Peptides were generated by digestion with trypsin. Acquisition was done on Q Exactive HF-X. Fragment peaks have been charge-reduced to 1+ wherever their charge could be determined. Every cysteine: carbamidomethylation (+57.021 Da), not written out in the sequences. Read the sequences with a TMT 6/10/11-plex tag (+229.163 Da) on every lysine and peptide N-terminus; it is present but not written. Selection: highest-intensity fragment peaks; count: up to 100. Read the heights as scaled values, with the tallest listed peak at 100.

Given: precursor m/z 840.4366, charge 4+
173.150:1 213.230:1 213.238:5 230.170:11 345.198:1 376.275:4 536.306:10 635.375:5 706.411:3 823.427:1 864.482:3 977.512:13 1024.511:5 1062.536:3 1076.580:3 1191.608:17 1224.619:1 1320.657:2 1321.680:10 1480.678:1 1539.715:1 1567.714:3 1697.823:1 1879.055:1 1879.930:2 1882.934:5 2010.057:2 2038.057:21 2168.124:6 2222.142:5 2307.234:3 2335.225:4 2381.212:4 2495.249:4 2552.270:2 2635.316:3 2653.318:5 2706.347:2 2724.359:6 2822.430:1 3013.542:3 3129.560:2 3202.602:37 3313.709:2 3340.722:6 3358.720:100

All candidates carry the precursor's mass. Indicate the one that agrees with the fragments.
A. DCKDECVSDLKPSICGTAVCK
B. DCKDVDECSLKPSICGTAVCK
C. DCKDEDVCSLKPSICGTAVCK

The answer is B. Matching the b and y ions to the spectrum gives 19 for A, 24 for B and 22 for C.

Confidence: very strong
Fragment matches:
  3358.720 parent
  2038.057 b11
  1191.608 b6
  977.512 b4
  230.170 intact tag
  1321.680 y10
  536.306 y2
  2168.124 y15
  2724.359 b18
  2222.142 b13
  635.375 y3
  1024.511 y7
  2653.318 b17
  2335.225 b14
  2495.249 b15
  376.275 y1
  2307.234 a14
  864.482 y6
  2635.316 b17-H2O
  706.411 y4
  1076.580 b5
  1567.714 b9
  1320.657 b7
  2552.270 b16
  2010.057 a11
  2706.347 b18-H2O
  1879.055 y13
  1480.678 b8
  345.198 b1
  1224.619 y9
  1539.715 a9